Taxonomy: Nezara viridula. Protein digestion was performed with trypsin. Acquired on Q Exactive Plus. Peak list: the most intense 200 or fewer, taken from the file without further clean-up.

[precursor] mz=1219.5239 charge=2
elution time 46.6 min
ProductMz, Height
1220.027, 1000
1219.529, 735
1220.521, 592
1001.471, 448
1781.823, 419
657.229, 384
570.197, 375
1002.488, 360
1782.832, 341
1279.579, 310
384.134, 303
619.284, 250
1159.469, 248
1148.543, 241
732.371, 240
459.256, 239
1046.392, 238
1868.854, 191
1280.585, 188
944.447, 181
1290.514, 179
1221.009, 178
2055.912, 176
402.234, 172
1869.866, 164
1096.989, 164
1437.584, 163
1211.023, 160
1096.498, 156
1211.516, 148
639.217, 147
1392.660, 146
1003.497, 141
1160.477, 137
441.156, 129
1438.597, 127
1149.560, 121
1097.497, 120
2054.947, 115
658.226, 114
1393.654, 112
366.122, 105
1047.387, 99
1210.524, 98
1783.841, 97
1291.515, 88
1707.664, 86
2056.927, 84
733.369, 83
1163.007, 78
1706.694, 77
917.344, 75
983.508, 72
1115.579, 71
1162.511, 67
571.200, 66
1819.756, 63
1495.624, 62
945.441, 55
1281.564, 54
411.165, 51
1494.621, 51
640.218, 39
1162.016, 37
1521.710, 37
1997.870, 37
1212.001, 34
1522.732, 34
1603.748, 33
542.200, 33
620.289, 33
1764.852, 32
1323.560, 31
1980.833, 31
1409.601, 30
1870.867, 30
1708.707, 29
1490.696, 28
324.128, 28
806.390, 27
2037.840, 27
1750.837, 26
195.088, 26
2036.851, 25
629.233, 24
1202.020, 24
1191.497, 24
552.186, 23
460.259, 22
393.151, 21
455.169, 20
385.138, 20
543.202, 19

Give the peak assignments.
1220.03: precursor^2 iso1 | 1219.53: precursor^2 | 1220.52: precursor^2 iso2 | 1001.47: y10 | 1781.82: y16 | 657.23: b6 | 570.20: b5 | 1782.83: y16 iso1 | 1279.58: y12 | 384.13: b3 | 619.28: y6 | 1159.47: b10 | 1148.54: y11 | 732.37: y7 | 459.26: y5 | 1046.39: b9 | 1868.85: y17 | 1280.59: y12 iso1 | 944.45: y9 | 1290.51: b11 | 402.23: y4 | 1869.87: y17 iso1 | 1437.58: b12 | 1211.02: precursor-NH3^2 | 1096.50: y20^2 | 1211.52: precursor-NH3^2 iso1 | 639.22: b6-H2O | 1392.66: y13 | 1160.48: b10 iso1 | 441.16: b4 | 1438.60: b12 iso1 | 2054.95: y19 | 658.23: b6 iso1 | 1393.65: y13 iso1 | 366.12: b3-H2O | 1047.39: b9 iso1 | 1210.52: precursor-H2O^2 | 1783.84: y16 iso2 | 1291.52: b11 iso1 | 733.37: y7 iso1 | 1163.01: y21^2 iso2 | 1706.69: b15 | 917.34: b8 | 1162.51: y21^2 iso1 | 571.20: b5 iso1 | 1819.76: b16 | 1495.62: b13 iso1 | 411.17: internal-HGES | 1494.62: b13 | 640.22: b6-H2O iso1 | 1162.02: y21^2 | 1521.71: y14 | 1997.87: y18 | 542.20: a5 | 620.29: y6 iso1 | 1870.87: y17 iso2 | 324.13: internal-HGE | 195.09: internal-HG | 629.23: a6 | 552.19: b5-H2O | 460.26: y5 iso1 | 455.17: internal-MHGE | 385.14: b3 iso1 | 543.20: a5 iso1

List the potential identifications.
DMHGESPYEIMFGPDIC[Carbamidomethyl]GPGTK
Estimated confidence: near certain
Runners-up: nothing close

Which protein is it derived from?
Calreticulin (NEZAVI_LOCUS5343, A0A9P0E6S3), residues 118 to 139.

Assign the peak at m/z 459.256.
Identity of m/z 459.256: y5 - the last 5 residues (GPGTK), charge 1+.

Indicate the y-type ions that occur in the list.
y4, y5, y6, y7, y9, y10, y11, y12, y13, y14, y16, y17, y18, y19, y20 and y21.

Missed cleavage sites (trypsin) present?
None were missed.